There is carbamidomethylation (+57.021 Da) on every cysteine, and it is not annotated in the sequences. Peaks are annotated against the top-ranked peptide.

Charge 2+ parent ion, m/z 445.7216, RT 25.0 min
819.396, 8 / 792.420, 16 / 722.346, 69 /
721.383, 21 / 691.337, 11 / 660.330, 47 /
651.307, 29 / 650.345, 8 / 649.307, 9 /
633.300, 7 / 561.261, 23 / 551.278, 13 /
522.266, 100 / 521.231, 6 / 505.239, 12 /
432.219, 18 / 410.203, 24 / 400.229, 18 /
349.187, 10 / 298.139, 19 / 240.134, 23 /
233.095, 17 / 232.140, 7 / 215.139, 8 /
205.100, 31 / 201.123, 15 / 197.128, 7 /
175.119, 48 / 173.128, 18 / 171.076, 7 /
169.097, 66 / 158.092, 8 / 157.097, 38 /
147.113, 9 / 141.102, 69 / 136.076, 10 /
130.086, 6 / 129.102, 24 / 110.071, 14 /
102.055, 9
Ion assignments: 175.119 [y1+ +R], 522.266 [y4+ +PSY], 651.307 [y5+ +E], 722.346 [y6+ +A], 819.396 [y7+ +P], 410.203 [y7++], 169.097 [b2+ +AP], 240.134 [b3+ +A], 158.092 [y1-NH3+], 505.239 [y4-NH3+], 633.300 [y5-H2O+], 141.102 [a2+], 298.139 [int(PAE)], 102.055 [immonium E], 136.076 [immonium Y]
Candidates, best first:
1. APAEPSYR: 99%
Modifications: none; Calculated monoisotopic mass: 889.4294 Da; Mass error: -0.8 ppm; Explained intensity: 56%; Bonds covered: 5 of 7; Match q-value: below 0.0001; Organism: Homo sapiens

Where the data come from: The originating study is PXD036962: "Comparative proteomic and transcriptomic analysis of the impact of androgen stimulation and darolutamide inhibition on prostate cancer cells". The material is from Homo sapiens. Conditions of this sample: strain: VCaP; material: prostate cancer cell line. Proteolysis was carried out with trypsin. Acquisition details: instrument Q Exactive Plus, fragmentation HCD.